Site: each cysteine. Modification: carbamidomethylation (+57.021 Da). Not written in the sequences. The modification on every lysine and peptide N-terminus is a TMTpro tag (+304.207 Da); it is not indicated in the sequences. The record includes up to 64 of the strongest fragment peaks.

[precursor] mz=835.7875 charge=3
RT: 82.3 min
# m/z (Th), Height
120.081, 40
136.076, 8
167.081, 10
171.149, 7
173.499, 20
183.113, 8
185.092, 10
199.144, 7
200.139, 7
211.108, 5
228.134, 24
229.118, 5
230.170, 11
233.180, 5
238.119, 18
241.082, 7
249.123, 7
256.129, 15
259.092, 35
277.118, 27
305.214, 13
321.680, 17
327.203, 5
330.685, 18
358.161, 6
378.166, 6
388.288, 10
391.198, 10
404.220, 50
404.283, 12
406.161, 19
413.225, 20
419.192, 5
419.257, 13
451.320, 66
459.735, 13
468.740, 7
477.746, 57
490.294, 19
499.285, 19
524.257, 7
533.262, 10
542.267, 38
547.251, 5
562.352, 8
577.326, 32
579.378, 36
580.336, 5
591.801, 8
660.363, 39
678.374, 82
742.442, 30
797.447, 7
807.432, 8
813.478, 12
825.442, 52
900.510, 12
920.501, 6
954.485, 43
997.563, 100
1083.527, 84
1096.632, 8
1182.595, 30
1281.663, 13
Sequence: NASTFEEVVQVPSAYQK, 0.99
Theoretical neutral mass: 2504.3408 Da
Mass error: -0.1 ppm
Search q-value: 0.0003
Observed mass: 2504.341 Da
Residues whose order the peaks leave open: none
Fragment ions: 120.081 immonium F | 136.076 immonium Y | 167.081 internal PS-H2O | 171.149 internal VV-CO | 185.092 internal PS | 199.144 internal VV | 200.139 internal VQ-CO | 211.108 internal EV-H2O | 228.134 internal VQ | 229.118 internal EV | 238.119 internal PSA-H2O | 241.082 internal EE-H2O | 249.123 internal TF | 256.129 internal PSA | 259.092 internal EE | 277.118 internal FE | 305.214 whole tag | 327.203 internal VVQ | 358.161 internal EEV | 378.166 internal TFE | 406.161 internal FEE | 419.192 internal PSAY | 419.257 b1 | 451.320 y1 | 490.294 b2 | 499.285 y6²⁺ | 547.251 internal PSAYQ | 562.352 y2-NH3 | 577.326 b3 | 579.378 y2 | 660.363 b4-H2O | 678.374 b4 | 742.442 y3 | 797.447 a5 | 807.432 b5-H2O | 813.478 y4 | 825.442 b5 | 900.510 y5 | 954.485 b6 | 997.563 y6 | 1083.527 b7 | 1096.632 y7 | 1182.595 b8 | 1281.663 b9

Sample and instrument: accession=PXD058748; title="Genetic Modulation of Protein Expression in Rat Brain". The analysed material came from Rattus norvegicus. Sample details: material: whole brain. Digestion enzyme: trypsin. Acquisition details: instrument Orbitrap Fusion, fragmentation HCD.